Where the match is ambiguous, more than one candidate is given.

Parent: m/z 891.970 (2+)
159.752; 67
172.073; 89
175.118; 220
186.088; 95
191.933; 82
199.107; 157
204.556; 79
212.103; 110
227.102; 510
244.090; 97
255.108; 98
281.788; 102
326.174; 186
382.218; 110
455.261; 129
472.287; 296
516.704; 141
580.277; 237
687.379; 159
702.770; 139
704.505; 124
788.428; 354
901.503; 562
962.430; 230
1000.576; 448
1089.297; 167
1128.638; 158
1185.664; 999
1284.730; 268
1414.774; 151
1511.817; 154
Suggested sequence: GNTPEVGQVLTTNPTVR [high]
Modifications: none | Molecular formula: C75H127N23O27 | Calculated mass: 1781.9272 Da | Explained intensity: 76% | Cleavages seen: 10 of 16 | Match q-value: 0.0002 | Source protein: Succinate-semialdehyde dehydrogenase (MMYC01_201785, A0A175WF97) | Position in protein: 254-270 | Precursor neutral mass: 1781.925 Da | Termini: one end was not made by the enzyme | Residues the ladder does not order: G1-N2, T3-E5, T12-N13, P14-V16
Assigned peaks: 172.073 = b_2 | 175.118 = y_1 | 186.088 = GQ internal | 199.107 = TP internal | 212.103 = NP internal | 227.102 = PE internal | 255.108 = b_3-H2O | 326.174 = PEV internal | 455.261 = y_4-NH3 | 472.287 = y_4 | 580.277 = b_6-H2O | 687.379 = y_6 | 788.428 = y_7 | 901.503 = y_8 | 1000.576 = y_9 | 1128.638 = y_10 | 1185.664 = y_11 | 1284.730 = y_12

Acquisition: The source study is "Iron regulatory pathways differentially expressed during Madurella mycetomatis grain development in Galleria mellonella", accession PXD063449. organism=Madurella mycetomatis. Sample details: strain: MM55; material: mycelia; treatment: iron limitation; time: 7 days; medium: iron-deplete yeast nitrogen base with glucose and glutamine, pH 6.5; extract: SDS lysate, FASP tryptic digest. The protease here was trypsin. Instrument = Q Exactive; fragmentation = HCD.